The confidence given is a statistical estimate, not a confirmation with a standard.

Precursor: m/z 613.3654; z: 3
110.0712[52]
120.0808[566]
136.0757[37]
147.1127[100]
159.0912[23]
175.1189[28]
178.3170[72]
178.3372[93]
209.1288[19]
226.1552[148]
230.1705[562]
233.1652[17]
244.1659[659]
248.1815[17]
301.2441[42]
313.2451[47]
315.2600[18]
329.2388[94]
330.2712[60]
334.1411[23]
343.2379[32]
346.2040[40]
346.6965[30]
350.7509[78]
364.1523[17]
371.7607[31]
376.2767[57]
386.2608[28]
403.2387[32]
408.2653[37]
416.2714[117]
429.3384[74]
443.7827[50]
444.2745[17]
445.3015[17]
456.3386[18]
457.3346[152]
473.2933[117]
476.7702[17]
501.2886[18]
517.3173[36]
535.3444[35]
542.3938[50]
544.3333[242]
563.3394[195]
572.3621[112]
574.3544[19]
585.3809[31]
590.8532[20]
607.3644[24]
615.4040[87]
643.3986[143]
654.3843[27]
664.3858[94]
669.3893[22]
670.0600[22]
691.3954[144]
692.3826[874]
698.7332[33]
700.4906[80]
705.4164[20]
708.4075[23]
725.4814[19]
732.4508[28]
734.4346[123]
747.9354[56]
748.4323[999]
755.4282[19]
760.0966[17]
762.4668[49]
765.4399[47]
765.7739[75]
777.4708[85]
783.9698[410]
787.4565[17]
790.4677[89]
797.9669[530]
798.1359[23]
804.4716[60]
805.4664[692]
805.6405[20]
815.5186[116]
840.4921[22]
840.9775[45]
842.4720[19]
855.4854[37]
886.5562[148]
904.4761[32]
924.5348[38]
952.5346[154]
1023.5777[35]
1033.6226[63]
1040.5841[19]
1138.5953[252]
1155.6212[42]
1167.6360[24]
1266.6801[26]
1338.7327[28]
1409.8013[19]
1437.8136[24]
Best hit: (tmt)-VQHPNGNK(tmt)EK(tmt)
Posterior probability: 65%
Other possibilities: none of these (35%)
Measured neutral mass: 1837.074 Da
Labelled peaks: 376.2767 = y_1, 1033.6226 = y_5, 517.3173 = y_5^2, 574.3544 = y_6^2, 755.4282 = y_9^2, 329.2388 = b_1, 691.3954 = b_4, 346.2040 = b_4^2, 805.4664 = b_5, 787.4565 = b_5-18, 301.2441 = a_1, 607.3644 = parent-18^3, 110.0712 = immonium H, 230.1705 = tag ion

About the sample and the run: Sample origin: Homo sapiens. Recorded for this sample: material: cultured cells. Enzyme used for proteolysis: trypsin. Fragment spectra were generated by HCD and measured on Orbitrap Fusion Lumos.